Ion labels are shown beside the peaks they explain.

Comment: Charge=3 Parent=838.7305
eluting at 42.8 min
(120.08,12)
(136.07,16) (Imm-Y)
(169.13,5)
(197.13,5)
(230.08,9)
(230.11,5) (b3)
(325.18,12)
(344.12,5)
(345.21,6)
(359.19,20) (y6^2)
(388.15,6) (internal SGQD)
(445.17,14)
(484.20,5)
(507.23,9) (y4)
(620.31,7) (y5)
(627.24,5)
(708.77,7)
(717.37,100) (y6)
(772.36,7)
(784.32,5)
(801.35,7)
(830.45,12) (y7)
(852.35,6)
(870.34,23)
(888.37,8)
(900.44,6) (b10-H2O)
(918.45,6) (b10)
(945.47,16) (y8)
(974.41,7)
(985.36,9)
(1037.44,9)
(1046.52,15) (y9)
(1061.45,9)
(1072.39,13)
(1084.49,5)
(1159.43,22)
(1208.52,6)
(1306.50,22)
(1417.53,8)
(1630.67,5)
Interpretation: GATSTTTQAVSGQDYTDIPLSNMR (90%)
Mods: none
Monoisotopic mass: 2513.1704 Da
Matched intensity: 46%
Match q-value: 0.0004
Protein: Dihydrolipoyllysine-residue acetyltransferase component of pyruvate dehydrogenase complex, mitochondrial (dlat-1, Q19749)
Protein positions: 261-284
Species: Caenorhabditis elegans
Residues whose order the peaks leave open: G1-T3, S4-V10, S11-Y15, S21-R24

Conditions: Species: Caenorhabditis elegans. Experimental condition: material: embryos; treatment: heat stress (26 °C); extract: GFP-Trap immunoprecipitation. Digestion protease: trypsin. Tandem mass spectra were obtained on Orbitrap Exploris 480 by means of HCD fragmentation.